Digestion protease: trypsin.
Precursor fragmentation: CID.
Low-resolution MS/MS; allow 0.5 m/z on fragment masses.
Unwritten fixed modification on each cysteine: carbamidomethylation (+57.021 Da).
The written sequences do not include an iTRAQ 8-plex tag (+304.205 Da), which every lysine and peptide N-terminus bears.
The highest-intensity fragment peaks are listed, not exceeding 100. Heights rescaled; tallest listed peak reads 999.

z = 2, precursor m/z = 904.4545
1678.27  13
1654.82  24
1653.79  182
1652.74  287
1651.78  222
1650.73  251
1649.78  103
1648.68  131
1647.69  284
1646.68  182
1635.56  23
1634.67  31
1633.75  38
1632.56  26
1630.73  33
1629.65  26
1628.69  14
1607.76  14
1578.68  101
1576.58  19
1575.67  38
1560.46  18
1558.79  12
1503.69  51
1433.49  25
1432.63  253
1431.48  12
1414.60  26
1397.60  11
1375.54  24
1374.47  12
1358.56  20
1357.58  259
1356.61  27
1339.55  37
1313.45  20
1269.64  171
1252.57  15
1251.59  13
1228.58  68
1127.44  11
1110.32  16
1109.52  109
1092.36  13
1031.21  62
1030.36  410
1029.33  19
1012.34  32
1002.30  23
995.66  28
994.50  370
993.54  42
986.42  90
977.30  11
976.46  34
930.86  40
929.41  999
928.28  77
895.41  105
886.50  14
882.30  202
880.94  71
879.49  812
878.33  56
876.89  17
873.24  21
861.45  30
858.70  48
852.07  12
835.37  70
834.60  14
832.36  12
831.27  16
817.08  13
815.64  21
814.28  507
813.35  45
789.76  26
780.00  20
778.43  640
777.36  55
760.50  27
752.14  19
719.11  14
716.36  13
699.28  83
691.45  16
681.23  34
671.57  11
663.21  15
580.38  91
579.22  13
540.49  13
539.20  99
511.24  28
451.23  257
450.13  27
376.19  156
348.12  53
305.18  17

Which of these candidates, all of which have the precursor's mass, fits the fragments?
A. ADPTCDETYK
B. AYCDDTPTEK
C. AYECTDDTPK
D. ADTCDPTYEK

Answer: B (AYCDDTPTEK). Ion types: b and y; matched: 5 for A, 19 for B, 9 for C and 8 for D.

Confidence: 99%
Peaks accounted for: 348.12 [a1]; 376.19 [b1]; 451.23 [y1]; 511.24 [a2]; 539.20 [b2]; 580.38 [y2]; 699.28 [b3]; 760.50 [y4-18]; 778.43 [y4]; 814.28 [b4]; 861.45 [y5-18]; 879.49 [y5]; 895.41 [precursor-18^2]; 929.41 [b5]; 976.46 [y6-18]; 977.30 [y6-18 M+1]; 994.50 [y6]; 995.66 [y6 M+1]; 1012.34 [b6-18]; 1030.36 [b6]; 1031.21 [b6 M+1]; 1109.52 [y7]; 1110.32 [y7 M+1]; 1127.44 [b7]; 1228.58 [b8]; 1269.64 [y8]; 1339.55 [b9-18]; 1357.58 [b9]; 1358.56 [b9 M+1]; 1414.60 [y9-18]; 1432.63 [y9]; 1433.49 [y9 M+1]